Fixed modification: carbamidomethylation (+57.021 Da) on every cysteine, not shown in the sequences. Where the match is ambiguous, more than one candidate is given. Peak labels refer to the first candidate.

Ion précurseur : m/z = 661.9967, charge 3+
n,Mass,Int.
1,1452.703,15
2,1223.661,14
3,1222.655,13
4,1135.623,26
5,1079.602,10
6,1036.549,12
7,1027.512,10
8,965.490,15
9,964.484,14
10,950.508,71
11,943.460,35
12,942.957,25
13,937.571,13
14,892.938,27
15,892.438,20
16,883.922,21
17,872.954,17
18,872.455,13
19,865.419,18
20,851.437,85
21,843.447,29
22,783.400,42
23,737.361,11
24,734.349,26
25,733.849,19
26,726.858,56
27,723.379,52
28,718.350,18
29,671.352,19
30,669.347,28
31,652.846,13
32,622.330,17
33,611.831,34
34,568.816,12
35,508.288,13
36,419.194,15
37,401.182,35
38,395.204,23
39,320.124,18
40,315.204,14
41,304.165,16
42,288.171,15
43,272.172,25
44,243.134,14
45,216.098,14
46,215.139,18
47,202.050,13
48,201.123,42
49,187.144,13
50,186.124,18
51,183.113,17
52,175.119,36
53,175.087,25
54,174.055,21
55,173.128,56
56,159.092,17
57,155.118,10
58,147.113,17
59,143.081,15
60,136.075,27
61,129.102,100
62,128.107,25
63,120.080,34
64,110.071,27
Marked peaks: 175.119 (y1 +R) | 395.204 (y3 +GY) | 508.288 (y4 +L) | 622.330 (y5 +N) | 723.379 (y6 +T) | 851.437 (y7 +Q) | 950.508 (y8 +V) | 1135.623 (y10 +GK) | 1222.655 (y11 +S) | 611.831 (y11++) | 669.347 (y12++ +D) | 1452.703 (y13 +D) | 726.858 (y13++) | 783.400 (y14++ +I) | 892.438 (y15++ +W(+31.99)) | 942.957 (y16++ +T) | 201.123 (b2 +VT) | 419.194 (b3 +W(+31.99)) | 718.350 (y13-NH3++) | 883.922 (y15-NH3++) | 183.113 (b2-H2O) | 401.182 (b3-H2O) | 173.128 (a2) | 186.124 (GK internal) | 216.098 (TN internal) | 320.124 (TW(+31.99) internal) | 136.075 (Imm-Y) | 159.092 (Imm-W) | 892.938 (y15++ 13C) | 943.460 (y16++ 13C) | 1223.661 (y11 13C)
Rank 1: VTW(+31.99)IDDSGKVQTNLGYR
Confidence: 0.90
Molecular formula: C86H134N24O30
Calculated monoisotopic mass: 1982.9698 Da
Precursor mass error: -0.8 ppm
Matched intensity: 59%
Measured neutral mass: 1982.968 Da
Order not fixed by the main ion series: G8-K9, G15-Y16

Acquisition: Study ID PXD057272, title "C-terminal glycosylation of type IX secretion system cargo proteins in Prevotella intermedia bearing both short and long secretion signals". Species: Prevotella intermedia ATCC 25611 = DSM 20706. Recorded for this sample: strain: ATCC 25611; medium: brain-heart infusion and tryptic soy broth with hemin, vitamin K and cysteine; time: 24 h growth. Digestion was done with trypsin. The instrument was Orbitrap Fusion Lumos.